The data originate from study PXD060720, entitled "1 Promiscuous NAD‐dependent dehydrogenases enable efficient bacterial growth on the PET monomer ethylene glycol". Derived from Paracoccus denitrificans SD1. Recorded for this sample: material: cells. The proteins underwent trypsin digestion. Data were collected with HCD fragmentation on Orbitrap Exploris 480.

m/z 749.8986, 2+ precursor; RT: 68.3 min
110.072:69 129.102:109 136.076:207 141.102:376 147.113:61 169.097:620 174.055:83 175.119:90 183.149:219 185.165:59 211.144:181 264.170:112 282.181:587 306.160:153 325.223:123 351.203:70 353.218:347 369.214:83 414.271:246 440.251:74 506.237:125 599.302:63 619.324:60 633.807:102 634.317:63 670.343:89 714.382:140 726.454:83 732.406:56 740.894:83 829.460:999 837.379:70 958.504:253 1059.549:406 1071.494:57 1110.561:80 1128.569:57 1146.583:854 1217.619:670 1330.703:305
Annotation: 141.102: a2 | 169.097: b2 | 175.119: y1 | 183.149: PL-CO internal | 211.144: PL internal | 264.170: b3-H2O | 282.181: b3 | 306.160: y2 | 325.223: a4 | 353.218: b4 | 369.214: PLAS internal | 440.251: b5 | 506.237: y4 | 599.302: PLASTE internal | 619.324: y5 | 670.343: b7 | 714.382: y13++ | 732.406: y6 | 740.894: precursor-H2O++ | 829.460: y7 | 958.504: y8 | 1059.549: y9 | 1128.569: y10-H2O | 1146.583: y10 | 1217.619: y11 | 1330.703: y12
Best match: APLASTEPLIAEMR, probability 99%
Theoretical neutral mass: 1497.7861 Da
Protein match: Squalene/phytoene synthase (Pden_4061, A1B9D3)
Position in protein: 45-58
Neutral mass: 1497.783 Da